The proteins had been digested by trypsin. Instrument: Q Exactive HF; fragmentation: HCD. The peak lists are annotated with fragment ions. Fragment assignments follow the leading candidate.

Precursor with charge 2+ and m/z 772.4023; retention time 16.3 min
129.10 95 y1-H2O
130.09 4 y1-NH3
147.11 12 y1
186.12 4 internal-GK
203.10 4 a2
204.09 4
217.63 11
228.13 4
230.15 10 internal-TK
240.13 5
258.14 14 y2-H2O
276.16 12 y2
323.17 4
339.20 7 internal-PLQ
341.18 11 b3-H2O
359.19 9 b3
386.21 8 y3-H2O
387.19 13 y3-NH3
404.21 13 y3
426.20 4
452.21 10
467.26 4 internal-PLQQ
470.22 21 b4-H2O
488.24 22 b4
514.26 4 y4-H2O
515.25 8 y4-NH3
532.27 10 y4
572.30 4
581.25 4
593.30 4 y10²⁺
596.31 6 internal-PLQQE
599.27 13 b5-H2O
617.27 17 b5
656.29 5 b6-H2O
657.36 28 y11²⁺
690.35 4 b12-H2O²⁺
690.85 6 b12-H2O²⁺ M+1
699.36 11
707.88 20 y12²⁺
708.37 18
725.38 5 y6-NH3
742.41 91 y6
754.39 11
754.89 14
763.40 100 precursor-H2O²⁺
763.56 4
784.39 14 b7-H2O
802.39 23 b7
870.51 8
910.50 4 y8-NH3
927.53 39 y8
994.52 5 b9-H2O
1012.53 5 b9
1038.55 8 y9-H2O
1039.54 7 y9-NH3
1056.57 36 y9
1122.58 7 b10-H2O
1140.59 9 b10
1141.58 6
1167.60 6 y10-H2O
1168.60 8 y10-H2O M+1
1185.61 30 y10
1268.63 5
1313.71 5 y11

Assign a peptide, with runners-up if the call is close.
ETKEEGKPLQQEK
Probability: 99%

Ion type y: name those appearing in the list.
y1, y2, y3, y4, y6, y8, y9, y10, y11 and y12.

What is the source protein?
Neurofilament medium polypeptide (NEFM, P07197), residues 760 to 772.

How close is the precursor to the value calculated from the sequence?
By calculation the m/z is 772.4018, which means an error of +0.7 ppm.

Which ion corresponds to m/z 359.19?
m/z 359.19 is assigned as b3, that is, the first 3 residues (ETK), charge 1+.